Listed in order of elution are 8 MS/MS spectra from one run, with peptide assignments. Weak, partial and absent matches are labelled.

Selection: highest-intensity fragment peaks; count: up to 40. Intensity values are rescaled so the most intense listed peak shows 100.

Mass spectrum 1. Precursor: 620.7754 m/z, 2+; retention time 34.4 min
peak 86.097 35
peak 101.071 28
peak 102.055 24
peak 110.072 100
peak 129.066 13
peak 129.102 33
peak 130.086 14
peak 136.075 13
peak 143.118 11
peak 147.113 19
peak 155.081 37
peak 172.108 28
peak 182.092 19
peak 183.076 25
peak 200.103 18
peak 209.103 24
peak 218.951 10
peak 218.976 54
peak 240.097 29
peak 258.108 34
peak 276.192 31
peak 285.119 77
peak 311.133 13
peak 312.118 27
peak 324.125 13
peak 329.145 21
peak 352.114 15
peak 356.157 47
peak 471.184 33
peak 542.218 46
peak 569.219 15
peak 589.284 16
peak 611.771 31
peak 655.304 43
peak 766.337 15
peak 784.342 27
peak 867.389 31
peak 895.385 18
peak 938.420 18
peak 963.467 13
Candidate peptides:
- QAEQELADAHE 99%
Modified residues: none; Chemical formula: C50H77N15O22; Mass error: -0.4 ppm; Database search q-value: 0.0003; Observed mass: 1239.536 Da; Order not fixed by the main ion series: Q1-A2, H10-E11
Peaks accounted for:
86.097: Imm-L/I
101.071: a1
102.055: Imm-E
110.072: Imm-H
172.108: a2
182.092: b2-H2O
183.076: b2-NH3
200.103: b2
209.103: internal AH
240.097: internal EQ-H2O
258.108: internal EQ
285.119: y2
311.133: b3-H2O
312.118: b3-NH3
329.145: b3
356.157: y3
471.184: y4
542.218: y5
569.219: b5-NH3
611.771: parent-H2O²⁺
655.304: y6
766.337: y7-H2O
784.342: y7
867.389: b8-H2O
895.385: y8-NH3
938.420: b9-H2O

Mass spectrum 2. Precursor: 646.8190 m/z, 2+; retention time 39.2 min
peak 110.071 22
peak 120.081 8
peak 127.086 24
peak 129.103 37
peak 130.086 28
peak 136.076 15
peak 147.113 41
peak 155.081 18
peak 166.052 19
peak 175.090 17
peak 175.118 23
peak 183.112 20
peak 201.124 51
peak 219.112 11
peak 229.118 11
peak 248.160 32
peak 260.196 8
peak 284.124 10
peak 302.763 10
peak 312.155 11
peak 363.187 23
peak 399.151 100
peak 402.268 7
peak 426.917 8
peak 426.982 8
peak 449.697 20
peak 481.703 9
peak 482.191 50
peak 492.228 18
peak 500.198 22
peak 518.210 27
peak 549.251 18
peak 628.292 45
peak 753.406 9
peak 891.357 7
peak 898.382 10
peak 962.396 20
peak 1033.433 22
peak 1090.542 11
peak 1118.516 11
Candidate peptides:
- AMAEHTIDAAIK with a sodium ion in place of a proton (+21.982 Da) (unlocalised) 90%
Observed mass: 1291.623 Da
Peaks accounted for:
110.071: Imm-H
129.103: y1-H2O
130.086: y1-NH3
147.113: y1
175.090: a2
260.196: y2
402.268: y4
481.703: b9²⁺
753.406: y7
891.357: b8
962.396: b9
1033.433: b10
1090.542: y10

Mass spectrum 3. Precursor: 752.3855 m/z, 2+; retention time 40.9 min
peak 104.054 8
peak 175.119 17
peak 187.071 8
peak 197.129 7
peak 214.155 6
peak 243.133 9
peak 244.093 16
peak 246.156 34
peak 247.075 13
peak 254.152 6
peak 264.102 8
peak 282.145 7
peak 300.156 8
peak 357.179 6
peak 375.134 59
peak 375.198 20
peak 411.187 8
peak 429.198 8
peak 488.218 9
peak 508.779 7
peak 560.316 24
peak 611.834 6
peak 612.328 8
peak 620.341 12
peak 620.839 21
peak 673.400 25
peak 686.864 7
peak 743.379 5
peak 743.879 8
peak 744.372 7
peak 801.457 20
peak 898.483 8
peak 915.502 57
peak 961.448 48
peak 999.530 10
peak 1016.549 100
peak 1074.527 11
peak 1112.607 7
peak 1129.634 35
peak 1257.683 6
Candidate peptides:
- MDQLTNQLK[+57.0215]EAR 75%
Observed mass: 1502.756 Da
Peaks accounted for:
104.054: Imm-M
175.119: y1
244.093: internal DQ
246.156: y2
247.075: b2
357.179: internal DQL
375.134: b3
375.198: y3
488.218: b4
508.779: y8²⁺
560.316: y4
620.341: y10-H2O²⁺
620.839: y10-NH3²⁺
673.400: y5
686.864: y11²⁺
743.379: parent-H2O²⁺
743.879: parent-H2O²⁺ 13C
801.457: y6
898.483: y7-NH3
915.502: y7
999.530: y8-NH3
1016.549: y8
1112.607: y9-NH3
1129.634: y9
1257.683: y10

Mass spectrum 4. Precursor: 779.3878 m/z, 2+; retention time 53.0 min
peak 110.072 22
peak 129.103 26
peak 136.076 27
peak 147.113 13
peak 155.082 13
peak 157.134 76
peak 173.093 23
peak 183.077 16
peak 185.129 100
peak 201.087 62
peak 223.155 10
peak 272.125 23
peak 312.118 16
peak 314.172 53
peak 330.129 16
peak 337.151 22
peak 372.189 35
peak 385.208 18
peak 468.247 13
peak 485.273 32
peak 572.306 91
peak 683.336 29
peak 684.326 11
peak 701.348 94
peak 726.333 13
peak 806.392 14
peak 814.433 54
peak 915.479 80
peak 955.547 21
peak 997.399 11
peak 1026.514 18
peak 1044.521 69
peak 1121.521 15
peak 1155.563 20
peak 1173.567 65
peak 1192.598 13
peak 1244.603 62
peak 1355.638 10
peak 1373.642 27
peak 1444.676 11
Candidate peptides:
- LAEAEETIESLN[-17.0265]QK 70%
- LAEAEETIESLNQ[-17.0265]K 5%
The site of the modification is ambiguous.
Observed mass: 1556.761 Da
Peaks accounted for for the leading candidate:
129.103: y1-H2O
147.113: y1
157.134: a2
173.093: internal AE-CO
183.077: internal AE-H2O
185.129: b2
201.087: internal AE
272.125: internal AEA
312.118: internal EAE-H2O
314.172: b3
330.129: internal EAE
372.189: y3
385.208: b4
468.247: y4-NH3
485.273: y4
572.306: y5
683.336: y6-H2O
684.326: y6-NH3
701.348: y6
726.333: b7-H2O
814.433: y7
915.479: y8
1026.514: y9-H2O
1044.521: y9
1155.563: y10-H2O
1173.567: y10
1244.603: y11
1355.638: y12-H2O
1373.642: y12
1444.676: y13

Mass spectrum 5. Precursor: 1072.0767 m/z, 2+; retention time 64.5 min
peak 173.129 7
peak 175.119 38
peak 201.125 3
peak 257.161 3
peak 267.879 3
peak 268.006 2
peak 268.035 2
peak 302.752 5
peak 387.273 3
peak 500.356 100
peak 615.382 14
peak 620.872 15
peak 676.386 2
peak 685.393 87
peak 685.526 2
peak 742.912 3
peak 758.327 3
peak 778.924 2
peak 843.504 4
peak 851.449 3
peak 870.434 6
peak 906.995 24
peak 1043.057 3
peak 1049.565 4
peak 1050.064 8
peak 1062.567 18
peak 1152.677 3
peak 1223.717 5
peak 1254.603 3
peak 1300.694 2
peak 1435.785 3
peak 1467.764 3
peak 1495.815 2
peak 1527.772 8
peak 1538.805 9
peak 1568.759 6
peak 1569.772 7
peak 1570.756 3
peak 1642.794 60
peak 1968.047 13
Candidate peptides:
- VTEGSIADEAGLRVEDIIVR at M+1 99%
Modified residues: none; Chemical formula: C91H156N26O33; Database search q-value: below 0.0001; Observed mass: 2142.139 Da (M+1 peak); Order not fixed by the main ion series: V1-T2, G4-A7, A10-R13, V14-E15, I18-V19
Peaks accounted for:
173.129: a2
175.119: y1
201.125: b2
257.161: y2-NH3
387.273: y3
500.356: y4
615.382: y5
620.872: y11²⁺
676.386: y12-H2O²⁺
685.393: y12²⁺
742.912: y13²⁺
843.504: y7
906.995: y17²⁺
1062.567: parent-H2O²⁺
1152.677: y10-NH3
1223.717: y11-NH3
1467.764: y13-NH3
1527.772: b15
1538.805: y14-NH3
1642.794: b16
1968.047: b19

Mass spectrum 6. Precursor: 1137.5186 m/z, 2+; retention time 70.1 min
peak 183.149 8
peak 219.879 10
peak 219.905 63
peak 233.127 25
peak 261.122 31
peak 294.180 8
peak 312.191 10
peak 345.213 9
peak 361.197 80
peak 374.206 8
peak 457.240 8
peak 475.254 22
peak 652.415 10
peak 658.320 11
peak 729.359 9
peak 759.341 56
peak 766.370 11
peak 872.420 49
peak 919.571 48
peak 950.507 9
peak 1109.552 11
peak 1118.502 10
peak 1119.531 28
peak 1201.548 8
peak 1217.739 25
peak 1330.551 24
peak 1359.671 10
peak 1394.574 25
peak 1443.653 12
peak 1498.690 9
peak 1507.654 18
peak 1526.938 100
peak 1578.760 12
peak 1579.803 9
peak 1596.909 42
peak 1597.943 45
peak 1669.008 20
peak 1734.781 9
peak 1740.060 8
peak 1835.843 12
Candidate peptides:
- YPITYQIEM[+15.9949]MDLPEGDWR at M+1 90%
- YPITYQIEMM[+15.9949]DLPEGDWR at M+1 10%
The site of the modification is ambiguous.
Modified residues: oxidation on M9; Chemical formula: C102H149N23O32S2; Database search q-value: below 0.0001; Observed mass: 2273.023 Da (M+1 peak); Order not fixed by the main ion series: Y1-P2, Y5-Q6, E8-M9, M10-D11, P13-D16, W17-R18
Peaks accounted for for the leading candidate:
233.127: a2
261.122: b2
294.180: internal PIT-H2O
312.191: internal PIT
361.197: y2
374.206: b3
457.240: b4-H2O
475.254: b4
759.341: y6
766.370: b6
872.420: y7
1118.502: y9
1394.574: y11
1443.653: y12-CH4SO
1507.654: y12
1734.781: y14-CH4SO

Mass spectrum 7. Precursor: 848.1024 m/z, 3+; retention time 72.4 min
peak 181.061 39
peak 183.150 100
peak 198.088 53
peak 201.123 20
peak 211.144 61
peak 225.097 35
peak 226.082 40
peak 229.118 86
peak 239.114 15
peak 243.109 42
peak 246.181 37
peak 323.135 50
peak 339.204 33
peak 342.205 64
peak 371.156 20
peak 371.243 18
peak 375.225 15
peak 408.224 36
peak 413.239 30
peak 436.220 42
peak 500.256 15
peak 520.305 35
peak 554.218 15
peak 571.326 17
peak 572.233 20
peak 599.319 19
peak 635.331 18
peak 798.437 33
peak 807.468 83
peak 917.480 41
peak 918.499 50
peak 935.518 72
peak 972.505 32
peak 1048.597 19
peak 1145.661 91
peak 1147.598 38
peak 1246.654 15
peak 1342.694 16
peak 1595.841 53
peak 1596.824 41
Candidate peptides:
- VELAWPEPASDGGSPIQGYIVEVK at M+1 90%
Modified residues: none; Chemical formula: C116H177N27O37; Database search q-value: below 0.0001; Observed mass: 2541.285 Da (M+1 peak); Order not fixed by the main ion series: V1-E2, P6-S14, G18-V21, V23-K24
Peaks accounted for:
201.123: a2
229.118: b2
246.181: y2
339.204: internal PIQ
342.205: b3
371.156: internal PASD
375.225: y3
413.239: b4
571.326: a5
599.319: b5
807.468: y7
918.499: y8-NH3
935.518: y8
1048.597: y9
1145.661: y10

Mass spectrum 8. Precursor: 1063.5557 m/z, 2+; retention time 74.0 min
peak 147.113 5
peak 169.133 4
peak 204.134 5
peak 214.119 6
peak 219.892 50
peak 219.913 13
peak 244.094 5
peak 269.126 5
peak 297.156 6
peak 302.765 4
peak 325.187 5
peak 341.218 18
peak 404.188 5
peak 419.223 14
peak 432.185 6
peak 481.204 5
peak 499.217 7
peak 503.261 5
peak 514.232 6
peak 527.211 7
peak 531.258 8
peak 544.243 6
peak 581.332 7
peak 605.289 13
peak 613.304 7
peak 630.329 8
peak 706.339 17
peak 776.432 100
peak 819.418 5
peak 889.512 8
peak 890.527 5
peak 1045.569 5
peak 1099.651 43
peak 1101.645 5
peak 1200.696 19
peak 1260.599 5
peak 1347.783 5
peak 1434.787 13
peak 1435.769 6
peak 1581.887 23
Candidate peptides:
- SDANGVFSFTPIIPGNYVVK at M+1 85%
Modified residues: none; Chemical formula: C99H149N23O29; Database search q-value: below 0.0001; Observed mass: 2125.097 Da (M+1 peak); Order not fixed by the main ion series: S1-V6, P11-I12, P14-V19
Peaks accounted for:
147.113: y1
269.126: internal PGN
432.185: internal PGNY
527.211: b6-NH3
531.258: internal PGNYV
544.243: b6
630.329: internal PGNYVV
776.432: y7
889.512: y8
1099.651: y10
1200.696: y11
1347.783: y12
1434.787: y13
1581.887: y14

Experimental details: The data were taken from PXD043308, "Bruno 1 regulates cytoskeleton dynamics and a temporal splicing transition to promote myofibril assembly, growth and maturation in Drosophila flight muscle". Sample: Drosophila melanogaster. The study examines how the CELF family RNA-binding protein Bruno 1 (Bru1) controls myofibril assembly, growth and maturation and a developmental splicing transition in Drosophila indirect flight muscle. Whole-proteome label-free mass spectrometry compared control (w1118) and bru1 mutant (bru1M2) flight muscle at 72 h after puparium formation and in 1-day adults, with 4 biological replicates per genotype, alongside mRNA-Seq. The sample: material: flight muscle. The peptides result from digestion with trypsin. Instrument: Q Exactive HF (fragmentation by HCD).